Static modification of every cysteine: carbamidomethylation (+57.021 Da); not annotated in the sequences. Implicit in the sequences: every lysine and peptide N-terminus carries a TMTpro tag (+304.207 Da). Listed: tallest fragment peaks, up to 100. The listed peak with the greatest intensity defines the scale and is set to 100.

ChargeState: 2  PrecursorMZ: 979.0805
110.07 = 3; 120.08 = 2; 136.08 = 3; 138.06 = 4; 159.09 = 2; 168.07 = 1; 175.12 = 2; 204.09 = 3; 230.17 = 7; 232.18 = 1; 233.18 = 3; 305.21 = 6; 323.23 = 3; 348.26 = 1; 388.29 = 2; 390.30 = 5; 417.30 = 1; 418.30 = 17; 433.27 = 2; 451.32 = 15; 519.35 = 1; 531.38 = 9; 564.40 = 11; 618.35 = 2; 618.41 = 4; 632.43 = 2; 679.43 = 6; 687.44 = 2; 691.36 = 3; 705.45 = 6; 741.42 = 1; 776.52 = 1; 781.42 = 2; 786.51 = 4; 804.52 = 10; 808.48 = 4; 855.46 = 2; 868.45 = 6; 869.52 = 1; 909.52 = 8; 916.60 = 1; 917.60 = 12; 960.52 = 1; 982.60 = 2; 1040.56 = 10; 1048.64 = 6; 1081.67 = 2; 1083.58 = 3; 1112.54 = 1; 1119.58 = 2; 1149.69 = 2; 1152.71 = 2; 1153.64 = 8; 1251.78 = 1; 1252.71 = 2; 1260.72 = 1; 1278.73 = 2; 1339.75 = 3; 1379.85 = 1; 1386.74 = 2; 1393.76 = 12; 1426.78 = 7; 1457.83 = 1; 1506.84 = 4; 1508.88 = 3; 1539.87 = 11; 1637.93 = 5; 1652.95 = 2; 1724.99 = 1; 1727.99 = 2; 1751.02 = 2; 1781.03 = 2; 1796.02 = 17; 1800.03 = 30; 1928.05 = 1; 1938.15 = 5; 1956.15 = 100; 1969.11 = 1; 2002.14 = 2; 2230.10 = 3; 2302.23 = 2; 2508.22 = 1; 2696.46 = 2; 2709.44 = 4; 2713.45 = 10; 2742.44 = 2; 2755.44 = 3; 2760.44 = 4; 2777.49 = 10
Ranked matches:
  IISSVIMTEDIK (secure, 99%)
Modified residues: only the fixed ones | Cleavages seen: 11 of 11 | Residues the ladder does not order: none
Peak annotations: 418.30 b1+, 451.32 y1+, 1393.76 b10+, 917.60 b6+, 564.40 y2+, 1539.87 y11+, 804.52 b5+, 1040.56 y6+, 531.38 b2+, 909.52 y5+, 1153.64 y7+, 1426.78 y10+, 1048.64 b7+, 305.21 cleaved tag, 705.45 b4+, 679.43 y3+, 390.30 a1+, 618.41 b3+, 808.48 y4+, 786.51 b5-H2O+, 1506.84 b11+, 1339.75 y9+, 1149.69 b8+, 1278.73 b9+, 687.44 b4-H2O+, 1252.71 y8+, 618.35 y8-NH3++, 776.52 a5+, 1260.72 b9-H2O+

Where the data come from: Sample from Rattus norvegicus. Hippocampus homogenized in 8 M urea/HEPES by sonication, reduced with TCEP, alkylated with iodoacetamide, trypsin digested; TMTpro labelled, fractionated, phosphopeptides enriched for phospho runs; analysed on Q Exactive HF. Sample conditions: material: hippocampus; time: young adult (8 weeks old at start); tmt mix: ethanol gavage and water gavage rats; fraction: 11. Protein cleavage by trypsin. Mass spectrometer used: Q Exactive HF.